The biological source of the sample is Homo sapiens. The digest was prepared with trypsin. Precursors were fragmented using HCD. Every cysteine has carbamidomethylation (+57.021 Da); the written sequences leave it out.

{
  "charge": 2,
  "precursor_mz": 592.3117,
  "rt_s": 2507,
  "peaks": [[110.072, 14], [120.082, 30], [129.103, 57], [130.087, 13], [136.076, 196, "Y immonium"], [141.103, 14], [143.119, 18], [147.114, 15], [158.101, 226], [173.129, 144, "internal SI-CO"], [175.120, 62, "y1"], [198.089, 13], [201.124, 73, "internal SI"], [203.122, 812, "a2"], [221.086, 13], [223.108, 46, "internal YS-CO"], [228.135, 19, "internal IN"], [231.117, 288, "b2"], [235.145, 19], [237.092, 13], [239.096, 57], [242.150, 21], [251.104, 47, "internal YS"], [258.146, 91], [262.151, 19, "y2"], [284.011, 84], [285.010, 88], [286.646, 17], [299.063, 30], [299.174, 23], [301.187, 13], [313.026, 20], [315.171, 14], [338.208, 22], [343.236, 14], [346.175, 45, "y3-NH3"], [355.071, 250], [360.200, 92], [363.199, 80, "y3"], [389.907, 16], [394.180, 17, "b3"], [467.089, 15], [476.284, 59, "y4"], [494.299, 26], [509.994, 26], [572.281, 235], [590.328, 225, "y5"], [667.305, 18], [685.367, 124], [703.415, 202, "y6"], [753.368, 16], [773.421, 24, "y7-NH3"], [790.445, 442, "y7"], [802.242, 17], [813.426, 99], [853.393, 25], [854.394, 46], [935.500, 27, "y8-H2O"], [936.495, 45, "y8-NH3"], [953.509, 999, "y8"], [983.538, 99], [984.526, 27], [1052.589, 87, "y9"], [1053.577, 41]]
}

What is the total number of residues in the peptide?
Number of residues: 10.

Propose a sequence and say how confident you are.
MVYSINLTSR
Confidence: 0.99
Next best: none found

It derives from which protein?
TRAF3-interacting protein 1 (TRAF3IP1, Q8TDR0), residues 681 to 690.

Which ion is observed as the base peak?
Ion: y8. m/z: 953.509. Corresponds to the last 8 residues (YSINLTSR), charge 1+.

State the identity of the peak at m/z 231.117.
m/z 231.117 is labelled b2, which refers to the first 2 residues (MV), charge 1+.

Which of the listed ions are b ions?
b2 and b3.